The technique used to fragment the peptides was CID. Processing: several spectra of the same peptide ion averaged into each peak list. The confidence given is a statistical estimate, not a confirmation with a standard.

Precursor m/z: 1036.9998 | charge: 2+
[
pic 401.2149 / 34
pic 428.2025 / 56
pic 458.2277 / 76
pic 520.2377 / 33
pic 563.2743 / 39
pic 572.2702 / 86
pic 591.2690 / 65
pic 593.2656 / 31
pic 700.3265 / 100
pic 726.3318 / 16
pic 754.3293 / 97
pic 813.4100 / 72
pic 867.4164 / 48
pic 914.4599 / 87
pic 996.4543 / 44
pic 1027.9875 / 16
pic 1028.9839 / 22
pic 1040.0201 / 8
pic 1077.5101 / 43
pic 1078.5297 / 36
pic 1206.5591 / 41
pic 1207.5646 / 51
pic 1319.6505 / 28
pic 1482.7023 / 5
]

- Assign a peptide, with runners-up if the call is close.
  AAN[Deamidated]GLYYLEYTLQNPGER
ID confidence: very strong

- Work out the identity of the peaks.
    458.2277 y4
  572.2702 y5
  700.3265 y6
  813.4100 y7
  914.4599 y8
  1077.5101 y9
  1206.5591 y10
  1319.6505 y11
  1482.7023 y12
  591.2690 b6
  754.3293 b7
  867.4164 b8
  996.4543 b9
  563.2743 a6
  726.3318 a7
  1027.9875 parent-18^2+
  1078.5297 y9 iso1
  1207.5646 y10 iso1